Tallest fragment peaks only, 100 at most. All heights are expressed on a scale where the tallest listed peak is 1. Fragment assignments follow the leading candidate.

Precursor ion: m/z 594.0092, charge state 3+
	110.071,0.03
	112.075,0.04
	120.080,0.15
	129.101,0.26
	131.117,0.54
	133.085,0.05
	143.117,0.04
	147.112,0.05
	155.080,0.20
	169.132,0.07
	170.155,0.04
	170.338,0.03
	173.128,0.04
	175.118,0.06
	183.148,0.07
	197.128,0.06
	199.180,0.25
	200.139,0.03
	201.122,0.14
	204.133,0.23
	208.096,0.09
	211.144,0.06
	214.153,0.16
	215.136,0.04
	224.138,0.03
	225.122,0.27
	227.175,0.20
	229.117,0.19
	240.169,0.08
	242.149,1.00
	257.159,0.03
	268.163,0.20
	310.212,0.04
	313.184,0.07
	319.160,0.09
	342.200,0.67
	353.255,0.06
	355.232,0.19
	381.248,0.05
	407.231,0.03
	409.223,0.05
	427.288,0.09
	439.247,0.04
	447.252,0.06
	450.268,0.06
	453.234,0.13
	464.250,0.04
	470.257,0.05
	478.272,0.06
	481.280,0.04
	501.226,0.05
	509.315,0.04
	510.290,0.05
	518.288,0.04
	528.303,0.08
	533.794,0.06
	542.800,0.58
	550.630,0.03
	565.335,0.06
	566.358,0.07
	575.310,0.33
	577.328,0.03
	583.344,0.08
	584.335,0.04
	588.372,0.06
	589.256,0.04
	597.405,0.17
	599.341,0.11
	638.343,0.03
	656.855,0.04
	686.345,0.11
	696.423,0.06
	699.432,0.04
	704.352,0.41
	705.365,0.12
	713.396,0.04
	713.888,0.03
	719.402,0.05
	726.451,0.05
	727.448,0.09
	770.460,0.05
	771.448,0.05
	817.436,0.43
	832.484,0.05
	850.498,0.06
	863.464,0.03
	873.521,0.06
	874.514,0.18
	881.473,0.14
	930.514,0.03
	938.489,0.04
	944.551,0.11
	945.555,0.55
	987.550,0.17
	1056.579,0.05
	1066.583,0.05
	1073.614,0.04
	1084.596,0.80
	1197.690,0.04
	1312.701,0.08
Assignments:
| m/z | ion |
|---|---|
| 147.112 | y1+ |
| 204.133 | y2+ |
| 319.160 | y3+ |
| 447.252 | y4+ |
| 518.288 | y5+ |
| 575.310 | y6+ |
| 704.352 | y7+ |
| 817.436 | y8+ |
| 409.223 | y8++ |
| 930.514 | y9+ |
| 987.550 | y10+ |
| 1084.596 | y11+ |
| 542.800 | y11++ |
| 599.341 | y12++ |
| 1312.701 | y13+ |
| 656.855 | y13++ |
| 713.396 | y14++ |
| 242.149 | b2+ |
| 355.232 | b3+ |
| 583.344 | b5+ |
| 696.423 | b6+ |
| 850.498 | b8+ |
| 129.101 | y1-H2O+ |
| 686.345 | y7-H2O+ |
| 1066.583 | y11-H2O+ |
| 533.794 | y11-H2O++ |
| 224.138 | b2-H2O+ |
| 225.122 | b2-NH3+ |
| 565.335 | b5-H2O+ |
| 832.484 | b8-H2O+ |
| 214.153 | a2+ |
| 155.080 | int(PG) |
| 183.148 | int(LP-CO) |
| 199.180 | int(LL-CO) |
| 200.139 | int(AK) |
| 201.122 | int(LD-CO) |
| 211.144 | int(LP) |
| 227.175 | int(LL) |
| 229.117 | int(LD) |
| 257.159 | int(GAK) |
| 268.163 | int(LPG) |
| 342.200 | int(LLD) |
| 381.248 | int(LPGI) |
| 470.257 | int(QLLD) |
| 510.290 | int(PGIIE) |
Suggested sequence: IQLLDLPGIIEGAKDGK (very high)
Modifications: none | Chemical formula: C80H138N20O25 | Theoretical neutral mass: 1779.0142 Da | Precursor error: -4.7 ppm | Intensity explained: 65% | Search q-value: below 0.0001 | Source protein: Developmentally-regulated GTP-binding protein 1 (DRG1, Q9Y295) | Protein's organism: Homo sapiens | Measured neutral mass: 1779.006 Da

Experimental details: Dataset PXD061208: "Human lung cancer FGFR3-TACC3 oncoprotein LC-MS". Species of origin: Homo sapiens. The study looks for interaction partners that may mediate oncogenesis driven by the FGFR3-TACC3 fusion in lung cancer. FLAG immunoprecipitates from A549 cells expressing FGFR3 or one of two FGFR3-TACC3 fusion variants (FTS, FTL) were analysed by label-free quantitative proteomics. Recorded for this sample: strain: A549; material: cell lysate immunoprecipitate; extract: anti-FLAG immunoprecipitation. Digested with trypsin. The spectra come from Orbitrap Exploris 480, and fragmentation was by HCD.